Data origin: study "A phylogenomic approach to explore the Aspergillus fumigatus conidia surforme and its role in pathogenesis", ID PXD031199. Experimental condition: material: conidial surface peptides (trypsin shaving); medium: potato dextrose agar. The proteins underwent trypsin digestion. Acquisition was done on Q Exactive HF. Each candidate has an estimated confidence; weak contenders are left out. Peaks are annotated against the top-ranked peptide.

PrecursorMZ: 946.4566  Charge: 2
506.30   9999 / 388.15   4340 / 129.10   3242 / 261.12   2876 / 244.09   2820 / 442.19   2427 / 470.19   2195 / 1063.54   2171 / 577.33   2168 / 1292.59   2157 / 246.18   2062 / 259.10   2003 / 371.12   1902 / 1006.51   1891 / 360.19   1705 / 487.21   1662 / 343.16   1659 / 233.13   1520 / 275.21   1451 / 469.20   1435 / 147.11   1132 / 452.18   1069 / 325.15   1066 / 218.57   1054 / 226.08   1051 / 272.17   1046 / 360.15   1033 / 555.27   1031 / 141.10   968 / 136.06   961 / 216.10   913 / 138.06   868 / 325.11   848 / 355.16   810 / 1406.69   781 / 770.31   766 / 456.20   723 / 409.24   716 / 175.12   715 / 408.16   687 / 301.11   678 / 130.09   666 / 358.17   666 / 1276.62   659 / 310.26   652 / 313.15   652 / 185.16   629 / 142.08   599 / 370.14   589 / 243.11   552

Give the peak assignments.
129.10 y1-H2O+, 130.09 y1-NH3+, 147.11 y1+, 216.10 int NE-CO, 226.08 int NE-H2O, 233.13 int PY-CO, 244.09 int NE, 246.18 y2+, 259.10 b3+, 261.12 int PY, 301.11 int GNE, 325.15 int NEV-H2O, 343.16 int NEV, 360.15 a4+, 360.19 int PYV, 370.14 b4-H2O+, 371.12 b4-NH3+, 388.15 b4+, 409.24 y3+, 469.20 b5-H2O+, 470.19 b5-NH3+, 487.21 b5+, 506.30 y4+, 577.33 y5+, 1006.51 y10+, 1063.54 y11+, 1292.59 y13+

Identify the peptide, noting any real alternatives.
SGNEVINDGPSSSAAPYVK (99%)

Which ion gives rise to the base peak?
m/z 506.30 = y4+; the last 4 residues (PYVK), charge 1+.

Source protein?
1,3-beta-glucanosyltransferase gel1 (gel1, P0C7S9, Aspergillus fumigatus), residues 157 to 175 (not unique: other genes encoding it, 2).